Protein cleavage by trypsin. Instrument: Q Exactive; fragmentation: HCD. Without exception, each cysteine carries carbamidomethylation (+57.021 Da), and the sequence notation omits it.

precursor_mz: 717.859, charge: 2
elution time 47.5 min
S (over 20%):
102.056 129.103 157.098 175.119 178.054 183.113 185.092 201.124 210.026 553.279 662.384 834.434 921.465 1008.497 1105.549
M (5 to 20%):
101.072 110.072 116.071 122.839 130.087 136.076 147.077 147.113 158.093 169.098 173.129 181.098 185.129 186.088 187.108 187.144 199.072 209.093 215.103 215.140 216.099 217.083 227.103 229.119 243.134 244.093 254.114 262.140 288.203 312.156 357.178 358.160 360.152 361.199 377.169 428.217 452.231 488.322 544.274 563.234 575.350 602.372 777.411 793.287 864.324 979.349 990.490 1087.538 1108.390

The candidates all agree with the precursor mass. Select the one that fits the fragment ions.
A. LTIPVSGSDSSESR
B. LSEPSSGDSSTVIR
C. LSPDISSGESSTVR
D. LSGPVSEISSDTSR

B
b and y ions matched: 2 for A, 12 for B, 2 for C and 2 for D.

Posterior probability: 99%
Interpreted peaks:
1105.549 y11
1008.497 y10
921.465 y9
662.384 y6
834.434 y8
183.113 b2-H2O
175.119 y1
102.056 E immonium
553.279 y11 2+
201.124 b2
157.098 internal PS-CO
185.092 internal PS
777.411 y7
312.156 b3-H2O
575.350 y5
199.072 internal SE-H2O
173.129 a2
288.203 y2
544.274 y11-H2O 2+
209.093 internal EP-H2O
488.322 y4
1087.538 y11-H2O
452.231 y9-H2O 2+
990.490 y10-H2O
217.083 internal SE
158.093 y1-NH3
227.103 internal EP